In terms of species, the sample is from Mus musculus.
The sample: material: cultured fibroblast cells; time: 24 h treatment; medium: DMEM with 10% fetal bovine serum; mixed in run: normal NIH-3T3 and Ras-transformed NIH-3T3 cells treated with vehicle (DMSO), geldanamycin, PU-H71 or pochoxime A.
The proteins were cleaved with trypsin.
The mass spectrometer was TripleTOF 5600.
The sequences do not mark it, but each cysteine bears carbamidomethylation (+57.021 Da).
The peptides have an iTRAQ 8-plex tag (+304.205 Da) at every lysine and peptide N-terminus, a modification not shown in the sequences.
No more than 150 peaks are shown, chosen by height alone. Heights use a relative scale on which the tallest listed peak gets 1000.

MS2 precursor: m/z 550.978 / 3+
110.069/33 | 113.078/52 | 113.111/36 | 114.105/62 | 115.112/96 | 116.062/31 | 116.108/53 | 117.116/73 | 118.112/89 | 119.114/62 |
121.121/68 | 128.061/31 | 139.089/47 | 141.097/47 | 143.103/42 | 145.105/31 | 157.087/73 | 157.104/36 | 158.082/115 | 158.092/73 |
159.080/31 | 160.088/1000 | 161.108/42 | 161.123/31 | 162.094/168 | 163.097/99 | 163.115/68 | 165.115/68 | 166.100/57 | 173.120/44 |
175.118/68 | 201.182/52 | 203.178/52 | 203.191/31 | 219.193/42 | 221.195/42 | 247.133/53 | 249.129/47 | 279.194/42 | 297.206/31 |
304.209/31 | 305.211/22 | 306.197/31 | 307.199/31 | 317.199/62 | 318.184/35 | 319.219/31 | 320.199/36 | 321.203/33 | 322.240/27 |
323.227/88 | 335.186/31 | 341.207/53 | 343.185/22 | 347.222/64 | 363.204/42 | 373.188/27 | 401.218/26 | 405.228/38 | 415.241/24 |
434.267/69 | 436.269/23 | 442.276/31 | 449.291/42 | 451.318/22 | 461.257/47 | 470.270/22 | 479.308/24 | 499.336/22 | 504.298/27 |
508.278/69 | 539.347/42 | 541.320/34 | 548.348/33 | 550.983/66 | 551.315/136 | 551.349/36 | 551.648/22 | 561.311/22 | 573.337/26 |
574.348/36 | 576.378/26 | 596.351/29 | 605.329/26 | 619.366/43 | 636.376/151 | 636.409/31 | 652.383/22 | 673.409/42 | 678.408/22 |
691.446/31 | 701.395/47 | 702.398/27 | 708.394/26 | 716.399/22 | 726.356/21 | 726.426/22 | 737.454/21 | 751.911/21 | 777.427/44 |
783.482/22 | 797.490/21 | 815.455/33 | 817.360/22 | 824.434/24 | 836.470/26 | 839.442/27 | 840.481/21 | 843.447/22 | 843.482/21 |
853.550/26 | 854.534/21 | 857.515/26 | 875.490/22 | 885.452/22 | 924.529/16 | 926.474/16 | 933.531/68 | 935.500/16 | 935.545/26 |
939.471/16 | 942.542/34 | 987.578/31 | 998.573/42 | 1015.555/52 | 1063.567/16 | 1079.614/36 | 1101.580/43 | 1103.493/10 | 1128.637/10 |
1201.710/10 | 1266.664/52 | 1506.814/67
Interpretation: ERQPAEPPGPLR
Probability correct: 99%
Mods: only the fixed ones
Formula: C65[13C]7H119N22[15N]O21
Intensity explained: 21%
Observed mass: 1649.912 Da
Fragment annotation:
175.118,y(1) +R
442.276,y(4) +GPL
636.376,y(6) +PP
836.470,y(8) +AE
933.531,y(9) +P
815.455,b(4)
1015.555,b(6) +AE
508.278,b(6)²⁺
605.329,b(8)²⁺ +PP
1266.664,b(9) +G
158.092,y(1)-NH3
619.366,y(6)-NH3
573.337,b(2)-NH3
701.395,b(3)-NH3
305.211,intact tag
113.111,reporter
114.105,reporter
115.112,reporter
116.108,reporter
117.116,reporter
118.112,reporter
119.114,reporter
121.121,reporter
702.398,b(3)-NH3 M+1